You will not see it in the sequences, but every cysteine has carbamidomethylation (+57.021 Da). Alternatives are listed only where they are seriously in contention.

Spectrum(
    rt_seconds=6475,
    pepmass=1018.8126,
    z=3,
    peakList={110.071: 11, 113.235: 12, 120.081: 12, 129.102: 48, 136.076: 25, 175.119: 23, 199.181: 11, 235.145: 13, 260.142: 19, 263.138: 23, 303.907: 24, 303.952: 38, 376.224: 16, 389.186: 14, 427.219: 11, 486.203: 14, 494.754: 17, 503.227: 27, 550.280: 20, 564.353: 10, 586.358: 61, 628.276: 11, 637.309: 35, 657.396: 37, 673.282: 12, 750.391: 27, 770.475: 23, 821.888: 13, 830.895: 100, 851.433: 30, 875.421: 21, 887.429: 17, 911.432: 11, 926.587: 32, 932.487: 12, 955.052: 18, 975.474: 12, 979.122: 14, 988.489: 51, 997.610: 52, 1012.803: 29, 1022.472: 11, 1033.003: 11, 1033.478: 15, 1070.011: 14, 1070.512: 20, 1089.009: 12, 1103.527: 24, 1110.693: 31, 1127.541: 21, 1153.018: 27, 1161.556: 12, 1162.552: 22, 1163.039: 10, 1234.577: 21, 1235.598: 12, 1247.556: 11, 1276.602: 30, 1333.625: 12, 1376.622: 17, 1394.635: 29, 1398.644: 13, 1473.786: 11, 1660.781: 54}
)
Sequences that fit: {"MKENPMANYTTIPTEVMDHTISPFMR": 0.99}
Formula: C132H208N34O41S4
Monoisotopic mass: 3053.4119 Da
Precursor error: +1.3 ppm
Intensity explained: 54%
Bonds covered: 16 of 25
From protein: Sulfotransferase (Sult1a1, E9QNL5)
Residues: 235-260
Taxon: Mus musculus
Observed mass: 3053.416 Da
Ions assigned: y14(2+) = 830.895 | y14 = 1660.781 | y8 = 988.489 | y5 = 637.309 | y7 = 851.433 | y22(2+) = 1276.602 | b12 = 1394.635 | parent-H2O(3+) = 1012.803 | b20(2+) = 1153.018 | b4 = 503.227 | y6 = 750.391 | Y immonium = 136.076 | y9 = 1103.527 | y1 = 175.119 | y20(2+) = 1162.552 | y10 = 1234.577 | y18(2+) isotope = 1070.512 | y4 = 550.280 | b2 = 260.142 | y8(2+) = 494.754 | b12-H2O = 1376.622 | y15(2+) = 887.429 | y18(2+) = 1070.011 | b3 = 389.186 | b4-NH3 = 486.203 | y14-H2O(2+) = 821.888 | int. PTEVMD = 673.282 | y11 = 1333.625 | F immonium = 120.081 | int. PTEV = 427.219 | H immonium = 110.071

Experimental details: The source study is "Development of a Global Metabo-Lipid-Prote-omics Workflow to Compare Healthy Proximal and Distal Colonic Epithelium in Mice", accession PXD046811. Origin (species): Mus musculus. The sample: genotype: wild type; health: healthy. Protease for the digest: trypsin. The mass spectrometer used was Q Exactive HF-X, with HCD as the fragmentation method.